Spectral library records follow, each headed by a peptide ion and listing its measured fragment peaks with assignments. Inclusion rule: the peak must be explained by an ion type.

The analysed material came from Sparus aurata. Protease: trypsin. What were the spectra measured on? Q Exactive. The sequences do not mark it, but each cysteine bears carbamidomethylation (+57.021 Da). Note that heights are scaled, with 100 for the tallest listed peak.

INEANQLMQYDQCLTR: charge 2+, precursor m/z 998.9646
BEGIN PEAKS
[175.119, 21] <y1>
[226.082, 17] <NE-18 internal>
[228.135, 27] <b2>
[244.093, 17] <NE internal>
[357.177, 33] <b3>
[411.188, 17] <b4-17>
[549.282, 17] <y4>
[653.285, 13] <b6-17>
[670.316, 15] <b6>
[677.340, 50] <y5>
[792.369, 26] <y6>
[955.431, 28] <y7>
[1066.462, 19] <y8-17>
[1083.489, 56] <y8>
[1214.525, 100] <y9>
[1327.613, 66] <y10>
END PEAKS
Conf.: 99%

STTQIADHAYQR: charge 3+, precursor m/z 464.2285
BEGIN PEAKS
[101.071, 39] <imm(Q)>
[110.071, 100] <imm(H)>
[112.087, 13] <imm(R-17)>
[136.076, 44] <imm(Y)>
[158.092, 11] <y1-17>
[161.092, 72] <a2>
[171.076, 32] <b2-18>
[175.119, 60] <y1>
[189.087, 42] <b2>
[272.123, 11] <b3-18>
[303.177, 15] <y2>
[324.130, 9] <ADH internal>
[337.671, 24] <y5^2>
[343.199, 9] <TQI internal>
[395.186, 25] <y6^2>
[430.703, 47] <y7^2>
[466.240, 60] <y3>
[478.239, 8] <y8-18^2>
[487.245, 50] <y8^2>
[520.249, 12] <y4-17>
[537.277, 80] <y4>
[542.267, 15] <y9-18^2>
[542.765, 53] <y9-17^2>
[601.798, 18] <y10^2>
[602.301, 22] <y10^2 iso1>
[674.336, 72] <y5>
[789.361, 34] <y6>
[860.399, 74] <y7>
[973.478, 40] <y8>
END PEAKS
Conf.: 99%

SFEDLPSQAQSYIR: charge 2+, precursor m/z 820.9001
BEGIN PEAKS
[120.080, 11] <imm(F)>
[136.075, 5] <imm(Y)>
[157.096, 2] <PS-28 internal>
[167.080, 2] <PS-18 internal>
[175.118, 8] <y1>
[183.148, 1] <LP-28 internal>
[185.091, 2] <PS internal>
[201.122, 4] <DL-28 internal>
[207.112, 37] <a2>
[211.143, 1] <LP internal>
[216.096, 2] <SQ internal>
[217.080, 2] <ED-28 internal>
[217.096, 1] <b2-18>
[227.065, 3] <ED-18 internal>
[229.117, 2] <DL internal>
[235.106, 28] <b2>
[245.075, 7] <ED internal>
[249.122, 2] <FE-28 internal>
[277.117, 3] <FE internal>
[288.201, 2] <y2>
[295.138, 2] <PSQ-18 internal>
[313.149, 2] <PSQ internal>
[340.148, 1] <EDL-18 internal>
[346.137, 2] <b3-18>
[358.159, 1] <EDL internal>
[364.148, 7] <b3>
[384.186, 2] <PSQA internal>
[392.143, 5] <FED internal>
[451.264, 2] <y3>
[461.164, 4] <b4-18>
[479.174, 19] <b4>
[512.243, 2] <PSQAQ internal>
[516.758, 1] <y9-17^2>
[525.269, 8] <y9^2>
[538.295, 5] <y4>
[564.263, 5] <a5>
[574.249, 2] <b5-18>
[581.810, 2] <y10^2>
[592.258, 4] <b5>
[666.354, 5] <y5>
[737.389, 8] <y6>
[848.419, 1] <y7-17>
[865.447, 4] <y7>
[952.479, 10] <y8>
[1031.520, 3] <y9-18>
[1049.531, 100] <y9>
[1162.614, 6] <y10>
[1277.642, 6] <y11>
[1406.679, 2] <y12>
END PEAKS
Conf.: 99%